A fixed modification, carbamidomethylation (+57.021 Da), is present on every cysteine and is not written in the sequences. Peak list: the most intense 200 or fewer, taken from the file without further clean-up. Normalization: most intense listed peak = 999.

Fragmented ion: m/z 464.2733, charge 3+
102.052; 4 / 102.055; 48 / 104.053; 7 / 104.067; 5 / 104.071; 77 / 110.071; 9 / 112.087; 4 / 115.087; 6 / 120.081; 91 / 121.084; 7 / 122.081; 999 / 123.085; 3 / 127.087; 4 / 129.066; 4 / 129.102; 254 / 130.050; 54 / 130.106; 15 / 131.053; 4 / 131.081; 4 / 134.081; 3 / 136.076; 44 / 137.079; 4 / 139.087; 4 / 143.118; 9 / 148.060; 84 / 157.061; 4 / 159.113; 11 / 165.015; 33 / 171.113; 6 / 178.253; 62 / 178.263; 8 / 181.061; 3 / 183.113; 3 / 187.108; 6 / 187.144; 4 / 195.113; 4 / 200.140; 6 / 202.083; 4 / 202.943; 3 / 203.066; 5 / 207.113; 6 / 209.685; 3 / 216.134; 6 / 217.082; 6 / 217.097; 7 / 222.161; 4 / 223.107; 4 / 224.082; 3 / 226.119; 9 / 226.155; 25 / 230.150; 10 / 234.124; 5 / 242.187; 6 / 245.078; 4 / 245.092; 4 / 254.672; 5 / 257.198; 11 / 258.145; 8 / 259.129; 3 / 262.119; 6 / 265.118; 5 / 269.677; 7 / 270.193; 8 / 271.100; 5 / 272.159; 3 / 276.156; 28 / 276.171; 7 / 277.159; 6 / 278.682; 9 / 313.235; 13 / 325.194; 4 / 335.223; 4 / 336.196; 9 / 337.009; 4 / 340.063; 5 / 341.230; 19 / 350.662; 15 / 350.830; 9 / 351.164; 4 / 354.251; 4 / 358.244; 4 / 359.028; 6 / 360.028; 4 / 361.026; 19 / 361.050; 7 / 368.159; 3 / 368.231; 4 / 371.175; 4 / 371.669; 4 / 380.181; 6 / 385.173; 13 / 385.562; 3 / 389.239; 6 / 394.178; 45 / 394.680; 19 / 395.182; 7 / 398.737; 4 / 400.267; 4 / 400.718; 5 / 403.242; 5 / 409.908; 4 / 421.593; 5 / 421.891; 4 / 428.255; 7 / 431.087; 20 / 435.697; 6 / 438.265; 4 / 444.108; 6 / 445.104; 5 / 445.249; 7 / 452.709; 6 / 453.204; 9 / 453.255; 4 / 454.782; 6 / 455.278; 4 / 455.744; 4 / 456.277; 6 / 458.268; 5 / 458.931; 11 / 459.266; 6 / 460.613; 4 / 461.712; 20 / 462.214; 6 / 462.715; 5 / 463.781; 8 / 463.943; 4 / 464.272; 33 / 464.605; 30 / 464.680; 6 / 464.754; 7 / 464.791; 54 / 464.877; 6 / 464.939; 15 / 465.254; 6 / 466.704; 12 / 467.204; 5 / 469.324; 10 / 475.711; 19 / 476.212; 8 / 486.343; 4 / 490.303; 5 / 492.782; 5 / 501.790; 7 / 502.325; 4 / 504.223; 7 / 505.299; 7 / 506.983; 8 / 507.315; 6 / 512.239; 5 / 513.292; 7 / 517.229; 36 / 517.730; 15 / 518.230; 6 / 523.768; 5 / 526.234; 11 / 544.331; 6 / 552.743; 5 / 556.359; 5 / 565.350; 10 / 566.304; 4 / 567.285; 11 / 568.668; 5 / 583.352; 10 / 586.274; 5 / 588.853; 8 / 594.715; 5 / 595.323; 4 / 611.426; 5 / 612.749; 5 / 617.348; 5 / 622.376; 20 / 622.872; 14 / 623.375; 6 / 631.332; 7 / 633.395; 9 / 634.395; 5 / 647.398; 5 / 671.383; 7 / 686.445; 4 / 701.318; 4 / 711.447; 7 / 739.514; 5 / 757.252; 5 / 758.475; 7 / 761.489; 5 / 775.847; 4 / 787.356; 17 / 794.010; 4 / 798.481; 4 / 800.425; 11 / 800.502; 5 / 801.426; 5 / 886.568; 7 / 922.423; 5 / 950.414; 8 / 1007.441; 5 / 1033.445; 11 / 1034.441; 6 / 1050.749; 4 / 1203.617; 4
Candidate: FNDKKGAKIIKE (good, 90%)
Precursor error: +0.1 ppm; Matched intensity: 16%; Bonds covered: 7 of 11; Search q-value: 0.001; Taxon: Homo sapiens; Observed mass: 1389.798 Da; Order not fixed by the main ion series: F1-N2, D3-K4, G6-K8
Peaks accounted for: 120.081: imm F | 148.060: y1 | 130.050: y1-18 | 102.055: imm E | 464.272: precursor(3+) | 464.605: precursor(3+)+i | 276.156: y2 | 622.376: b11(2+) | 622.872: b11(2+)+i | 565.350: y10(2+) | 258.145: y2-18 | 886.568: y8 | 501.790: b9(2+) | 758.475: y7 | 445.249: b8(2+) | 121.084: imm F+i | 623.375: b11(2+)+2i | 262.119: b2 | 389.239: y3 | 277.159: y2+i | 458.268: precursor-18(3+) | 492.782: b9-18(2+) | 234.124: a2 | 131.053: y1-18+i | 502.325: y4 | 245.092: b2-17 | 259.129: y2-17

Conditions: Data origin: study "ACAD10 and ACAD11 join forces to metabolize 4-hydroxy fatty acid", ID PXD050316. Sample from Homo sapiens. Experimental condition: material: cell lysate affinity pull-down; extract: anti-HA pull-down. The peptides come from proteins digested with Glu-C. Precursors were fragmented using HCD; instrument: Orbitrap Fusion Lumos.